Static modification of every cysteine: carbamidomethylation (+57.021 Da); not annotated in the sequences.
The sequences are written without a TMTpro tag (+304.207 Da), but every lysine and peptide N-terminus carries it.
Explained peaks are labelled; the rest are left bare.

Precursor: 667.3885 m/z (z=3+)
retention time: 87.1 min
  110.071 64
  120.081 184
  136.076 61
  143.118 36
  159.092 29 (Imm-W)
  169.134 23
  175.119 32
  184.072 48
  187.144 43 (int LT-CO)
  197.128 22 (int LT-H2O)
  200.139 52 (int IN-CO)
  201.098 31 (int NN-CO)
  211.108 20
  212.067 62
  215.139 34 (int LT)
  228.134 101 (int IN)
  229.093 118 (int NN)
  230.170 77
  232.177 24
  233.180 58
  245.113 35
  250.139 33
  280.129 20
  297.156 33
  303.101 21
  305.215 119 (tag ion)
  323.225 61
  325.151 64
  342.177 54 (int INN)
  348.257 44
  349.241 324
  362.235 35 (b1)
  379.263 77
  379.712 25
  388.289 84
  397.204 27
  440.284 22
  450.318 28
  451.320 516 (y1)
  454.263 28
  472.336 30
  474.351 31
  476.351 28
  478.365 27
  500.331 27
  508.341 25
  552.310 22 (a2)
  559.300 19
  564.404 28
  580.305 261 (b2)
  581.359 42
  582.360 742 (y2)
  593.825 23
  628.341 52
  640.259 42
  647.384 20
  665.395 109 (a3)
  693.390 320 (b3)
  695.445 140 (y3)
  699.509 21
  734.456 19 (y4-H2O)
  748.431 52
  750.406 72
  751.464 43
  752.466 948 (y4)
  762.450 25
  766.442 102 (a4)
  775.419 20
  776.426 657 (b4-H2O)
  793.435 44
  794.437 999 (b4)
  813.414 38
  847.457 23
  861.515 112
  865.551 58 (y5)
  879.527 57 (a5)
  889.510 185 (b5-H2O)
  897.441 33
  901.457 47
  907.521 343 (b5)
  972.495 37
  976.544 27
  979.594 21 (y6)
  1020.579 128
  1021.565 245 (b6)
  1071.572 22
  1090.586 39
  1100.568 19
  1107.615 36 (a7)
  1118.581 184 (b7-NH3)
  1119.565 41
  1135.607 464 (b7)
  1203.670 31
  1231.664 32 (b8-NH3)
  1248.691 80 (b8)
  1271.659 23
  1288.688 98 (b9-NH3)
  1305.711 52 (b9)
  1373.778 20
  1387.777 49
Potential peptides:
1. GW(diox)LTINNIGIMK	0.90
Mods: dioxidation on W2
Chemical formula: C78[13C]14H152N18[15N]4O24S
Calculated mass: 1999.1422 Da
Precursor mass error: +0.8 ppm
Backbone bonds with an ion: 11 of 11
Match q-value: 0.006
From protein: Dynamin-1 (Dnm1, P21575)
Position in protein: 524-535
Precursor neutral mass: 1999.144 Da
Residues whose order the peaks leave open: none

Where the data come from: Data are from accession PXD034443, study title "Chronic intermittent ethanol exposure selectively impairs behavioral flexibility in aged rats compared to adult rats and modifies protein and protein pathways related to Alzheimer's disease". The sample was obtained from Rattus norvegicus. Sample details: material: hippocampus; time: aged (70 weeks old at start); tmt mix: ethanol gavage and water gavage rats; fraction: 1. The protease here was trypsin. The instrument was Q Exactive HF.